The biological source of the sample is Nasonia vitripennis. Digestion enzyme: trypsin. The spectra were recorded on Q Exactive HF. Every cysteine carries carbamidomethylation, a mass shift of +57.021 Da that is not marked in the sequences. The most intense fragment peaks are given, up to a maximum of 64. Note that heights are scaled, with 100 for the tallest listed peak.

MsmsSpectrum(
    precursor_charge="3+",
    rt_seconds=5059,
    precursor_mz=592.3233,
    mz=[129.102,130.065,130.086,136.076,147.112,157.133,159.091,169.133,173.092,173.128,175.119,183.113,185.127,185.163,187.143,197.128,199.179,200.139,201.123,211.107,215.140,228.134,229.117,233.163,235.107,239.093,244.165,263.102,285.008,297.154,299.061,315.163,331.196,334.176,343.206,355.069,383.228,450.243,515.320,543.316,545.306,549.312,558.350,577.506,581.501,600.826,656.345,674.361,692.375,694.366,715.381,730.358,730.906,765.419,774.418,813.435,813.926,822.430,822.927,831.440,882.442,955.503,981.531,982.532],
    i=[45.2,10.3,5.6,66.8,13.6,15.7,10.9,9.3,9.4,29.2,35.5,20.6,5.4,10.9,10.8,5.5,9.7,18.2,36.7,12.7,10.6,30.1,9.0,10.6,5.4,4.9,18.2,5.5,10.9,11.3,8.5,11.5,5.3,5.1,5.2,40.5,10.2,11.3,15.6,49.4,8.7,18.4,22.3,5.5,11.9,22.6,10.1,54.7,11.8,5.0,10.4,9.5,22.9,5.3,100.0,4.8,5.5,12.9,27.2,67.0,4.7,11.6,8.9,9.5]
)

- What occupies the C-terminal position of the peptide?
  R, that is, arginine.

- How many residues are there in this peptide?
  The peptide is 14 residues long.

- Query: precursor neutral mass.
  The value is 1773.948 Da, the product of (m/z − 1.00728) and 3.

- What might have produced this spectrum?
  INSLFDIWIDVQRR
Estimated probability: 0.99

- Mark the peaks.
  175.119 (y1), 558.350 (y4), 543.316 (y8²⁺), 600.826 (y9²⁺), 674.361 (y10²⁺), 730.906 (y11²⁺), 774.418 (y12²⁺), 831.440 (y13²⁺), 228.134 (b2), 315.163 (b3), 656.345 (y5-NH3), 955.503 (y7-NH3), 765.419 (y12-H2O²⁺), 822.430 (y13-H2O²⁺), 822.927 (y13-NH3²⁺), 211.107 (b2-NH3), 297.154 (b3-H2O), 200.139 (a2), 173.128 (internal-SL-CO), 183.113 (internal-SL-H2O), 201.123 (internal-SL), 229.117 (internal-DI), 235.107 (internal-FD-CO), 263.102 (internal-FD), 159.091 (Imm-W)

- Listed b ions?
  b2 and b3.

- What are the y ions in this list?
  y1, y4, y8, y9, y10, y11, y12 and y13.